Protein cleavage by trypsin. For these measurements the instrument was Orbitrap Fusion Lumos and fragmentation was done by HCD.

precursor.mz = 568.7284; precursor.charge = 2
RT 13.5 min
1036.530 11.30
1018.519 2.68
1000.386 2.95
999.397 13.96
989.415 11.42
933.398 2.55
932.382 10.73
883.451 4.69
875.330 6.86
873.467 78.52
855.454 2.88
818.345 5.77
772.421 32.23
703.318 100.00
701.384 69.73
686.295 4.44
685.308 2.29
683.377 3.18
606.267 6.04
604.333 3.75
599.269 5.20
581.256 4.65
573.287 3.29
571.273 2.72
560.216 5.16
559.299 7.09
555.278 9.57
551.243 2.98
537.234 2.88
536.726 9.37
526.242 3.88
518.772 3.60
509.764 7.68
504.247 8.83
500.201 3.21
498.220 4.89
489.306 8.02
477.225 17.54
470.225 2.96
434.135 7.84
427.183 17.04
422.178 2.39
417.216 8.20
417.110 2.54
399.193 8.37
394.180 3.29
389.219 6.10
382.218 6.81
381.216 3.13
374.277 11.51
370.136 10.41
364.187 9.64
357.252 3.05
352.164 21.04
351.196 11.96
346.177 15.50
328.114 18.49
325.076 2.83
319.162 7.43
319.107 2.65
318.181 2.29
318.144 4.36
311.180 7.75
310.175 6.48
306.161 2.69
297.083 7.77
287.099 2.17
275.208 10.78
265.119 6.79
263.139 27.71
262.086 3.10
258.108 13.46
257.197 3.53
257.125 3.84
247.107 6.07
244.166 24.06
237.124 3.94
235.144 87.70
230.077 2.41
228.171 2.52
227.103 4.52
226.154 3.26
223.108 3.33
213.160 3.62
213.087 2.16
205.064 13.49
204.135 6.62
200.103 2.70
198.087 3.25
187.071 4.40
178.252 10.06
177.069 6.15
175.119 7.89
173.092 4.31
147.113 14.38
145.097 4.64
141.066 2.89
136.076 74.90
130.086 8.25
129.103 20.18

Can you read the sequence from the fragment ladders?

The uncharged mass of the precursor at m/z 568.7284 (2+) is 1135.442 Da.

y-ion ladder, read starting at the C-terminus, from H2O plus a proton (19.018):
y1 175.119: +156.101 = R
y2 306.161: +131.042 = M
y4 477.225: +171.064 = perhaps G + N (order unknown)
y5 606.267: +129.042 = E
y6 703.318: +97.051 = P
y7 818.345: +115.027 = D
y? 932.382: +114.037 = tentatively N, or G + G
y? 989.415: +57.033 = G
Final y -> MH+: 147.03 = M(+15.99)

Reading from the N-terminal end, the b series starts at a proton (1.007):
b2 205.064: +204.057 = perhaps G + M(+15.99) (order unknown)
b3 262.086: +57.022 = G
b4 319.107: +57.021 = G
b5 434.135: +115.028 = D

From these steps alone: M(+15.99)GGGDPE[171.064 Da]MR.

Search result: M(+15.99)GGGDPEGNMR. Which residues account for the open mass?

Gap 171.064 -> GN (171.064)
Peptide mass: 1135.439 Da (calculated).

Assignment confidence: 99%
Ions assigned: 175.119 y1, 306.161 y2, 477.225 y4, 606.267 y5, 703.318 y6, 352.164 y6++, 818.345 y7, 932.382 y9, 989.415 y10, 205.064 b2, 262.086 b3, 319.107 b4, 434.135 b5, 685.308 y6-H2O, 686.295 y6-NH3, 141.066 b2-CH4SO, 198.087 b3-CH4SO, 370.136 b5-CH4SO, 177.069 a2, 536.726 parent-CH4SO++, 560.216 parent-NH3++, 230.077 internal GGD, 287.099 internal GGGD